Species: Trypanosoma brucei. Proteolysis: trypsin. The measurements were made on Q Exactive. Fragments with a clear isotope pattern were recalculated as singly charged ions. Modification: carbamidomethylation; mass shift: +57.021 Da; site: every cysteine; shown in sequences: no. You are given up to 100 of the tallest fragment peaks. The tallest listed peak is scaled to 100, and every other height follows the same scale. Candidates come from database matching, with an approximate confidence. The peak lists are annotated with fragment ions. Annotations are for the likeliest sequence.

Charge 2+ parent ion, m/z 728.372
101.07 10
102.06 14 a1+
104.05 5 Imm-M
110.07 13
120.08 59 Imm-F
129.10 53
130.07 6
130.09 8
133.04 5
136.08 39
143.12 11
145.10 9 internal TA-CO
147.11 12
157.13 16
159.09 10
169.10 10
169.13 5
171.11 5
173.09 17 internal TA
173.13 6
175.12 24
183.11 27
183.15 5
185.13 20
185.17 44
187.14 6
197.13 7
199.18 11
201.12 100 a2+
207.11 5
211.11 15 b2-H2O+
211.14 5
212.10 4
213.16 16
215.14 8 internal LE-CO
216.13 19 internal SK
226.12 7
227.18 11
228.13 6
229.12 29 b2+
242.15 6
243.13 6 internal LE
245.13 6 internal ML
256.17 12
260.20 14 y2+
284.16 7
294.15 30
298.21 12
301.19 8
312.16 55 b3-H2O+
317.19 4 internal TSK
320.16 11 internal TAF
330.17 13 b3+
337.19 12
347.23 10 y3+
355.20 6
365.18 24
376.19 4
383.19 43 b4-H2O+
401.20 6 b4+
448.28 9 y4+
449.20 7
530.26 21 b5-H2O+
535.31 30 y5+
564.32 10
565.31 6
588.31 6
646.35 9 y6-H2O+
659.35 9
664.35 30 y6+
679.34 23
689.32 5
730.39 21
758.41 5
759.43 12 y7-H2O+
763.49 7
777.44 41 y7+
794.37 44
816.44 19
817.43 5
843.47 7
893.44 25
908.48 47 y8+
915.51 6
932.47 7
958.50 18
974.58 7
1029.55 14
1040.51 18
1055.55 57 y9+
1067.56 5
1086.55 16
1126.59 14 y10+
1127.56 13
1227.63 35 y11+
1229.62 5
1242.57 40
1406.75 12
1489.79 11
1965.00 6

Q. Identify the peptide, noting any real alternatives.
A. EVTAFMLESTSKL - 0.99

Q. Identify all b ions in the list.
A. b2, b3 and b4.

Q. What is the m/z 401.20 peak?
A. The annotation at m/z 401.20 is b4+, which stands for the first 4 residues (EVTA), charge 1+.

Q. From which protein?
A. Orotidine 5'-phosphate decarboxylase (Tb05.6E7.750, Q57U85), residues 446 to 458.